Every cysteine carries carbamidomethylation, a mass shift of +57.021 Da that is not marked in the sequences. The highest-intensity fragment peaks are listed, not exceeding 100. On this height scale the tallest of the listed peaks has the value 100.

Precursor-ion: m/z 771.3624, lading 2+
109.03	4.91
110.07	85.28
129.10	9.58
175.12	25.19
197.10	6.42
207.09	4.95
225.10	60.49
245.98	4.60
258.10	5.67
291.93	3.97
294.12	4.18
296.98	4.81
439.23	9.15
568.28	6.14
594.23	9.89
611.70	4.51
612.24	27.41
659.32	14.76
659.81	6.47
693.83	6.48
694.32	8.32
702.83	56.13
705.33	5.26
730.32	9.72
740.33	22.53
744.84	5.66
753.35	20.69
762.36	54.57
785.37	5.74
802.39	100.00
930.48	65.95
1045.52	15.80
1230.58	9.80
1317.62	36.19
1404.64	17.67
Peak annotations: H immonium = 110.07, y1 = 175.12, a2 = 197.10, b2-H2O = 207.09, b2 = 225.10, b3-H2O = 294.12, y3 = 439.23, y4 = 568.28, b6-H2O = 594.23, b6 = 612.24, y11++ = 659.32, y12-H2O++ = 693.83, y12-NH3++ = 694.32, y12++ = 702.83, y5 = 705.33, b7 = 740.33, prec-H2O++ = 762.36, y6-NH3 = 785.37, y6 = 802.39, y7 = 930.48, y8 = 1045.52, y10 = 1230.58, y11 = 1317.62, y12 = 1404.64
Candidates, best first:
1. HSSGQDKPHETYR | 99%
Modified residues: none; Formula: C64H96N22O23; Theoretical neutral mass: 1540.7019 Da; Intensity explained: 89%; Bond coverage: 10 of 12; Protein: General transcription factor 3C polypeptide 1 (GTF3C1, Q12789); Organism: Homo sapiens; Order not shown by the fragments: G4-Q5, T11-Y12

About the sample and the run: The material is from Homo sapiens. Sample conditions: material: cell line; strain: IOSE397. Digestion was done with trypsin. Acquired with HCD fragmentation.